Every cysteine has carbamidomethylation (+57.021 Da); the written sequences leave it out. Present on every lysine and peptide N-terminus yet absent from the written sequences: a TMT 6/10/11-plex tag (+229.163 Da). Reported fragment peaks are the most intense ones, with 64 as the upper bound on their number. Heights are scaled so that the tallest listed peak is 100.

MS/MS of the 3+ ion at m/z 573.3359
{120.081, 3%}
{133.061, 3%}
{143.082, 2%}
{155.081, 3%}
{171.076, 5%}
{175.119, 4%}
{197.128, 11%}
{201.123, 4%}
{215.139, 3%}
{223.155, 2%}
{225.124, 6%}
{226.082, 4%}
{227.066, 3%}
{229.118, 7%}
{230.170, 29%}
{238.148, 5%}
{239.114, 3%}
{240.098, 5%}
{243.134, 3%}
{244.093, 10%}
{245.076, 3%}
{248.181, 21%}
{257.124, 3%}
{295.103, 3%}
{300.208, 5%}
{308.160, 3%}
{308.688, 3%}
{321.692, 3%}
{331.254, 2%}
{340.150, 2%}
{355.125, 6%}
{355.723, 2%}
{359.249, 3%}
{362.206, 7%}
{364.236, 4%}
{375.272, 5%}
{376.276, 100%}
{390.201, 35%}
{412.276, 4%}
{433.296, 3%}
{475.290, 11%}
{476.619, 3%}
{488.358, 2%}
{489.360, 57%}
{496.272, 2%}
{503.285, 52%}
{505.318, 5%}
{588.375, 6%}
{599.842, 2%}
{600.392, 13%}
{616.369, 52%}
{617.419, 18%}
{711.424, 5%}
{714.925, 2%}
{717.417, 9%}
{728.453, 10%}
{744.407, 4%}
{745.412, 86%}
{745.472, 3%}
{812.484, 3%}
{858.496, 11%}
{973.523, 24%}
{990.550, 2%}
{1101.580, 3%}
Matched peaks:
376.276,y1
489.360,y2
617.419,y3
745.472,y4
390.201,b1
503.285,b2
616.369,b3
745.412,b4
858.496,b5
973.523,b6
1101.580,b7
359.249,y1-17
600.392,y3-17
728.453,y4-17
599.842,y8-17^2+
362.206,a1
475.290,a2
588.375,a3
717.417,a4
201.123,int(LD-28)
215.139,int(LE-28)
225.124,int(LE-18)
229.118,int(LD)
243.134,int(LE)
244.093,int(DQ)
257.124,int(QQ)
230.170,cleaved tag
Peptide: CLLELDQQIK
Reliability: 0.99
Modifications: only the fixed ones
Formula: C70[13C]8H134N16[15N]2O22S
Theoretical neutral mass: 1716.9850 Da
Precursor error: +0.5 ppm
Cleavages seen: 9 of 9
Species: Homo sapiens
Measured neutral mass: 1716.986 Da
Order not fixed by the main ion series: none

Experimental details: The sample was taken from Homo sapiens. The sample: material: lung tissue; clinical group: never-smoker lung adenocarcinoma without EGFR or ALK alteration; extract: tryptic peptides, high-pH reversed-phase fraction, global proteome; fraction: 2. Protein cleavage by trypsin. Which instrument and fragmentation? Q Exactive and HCD.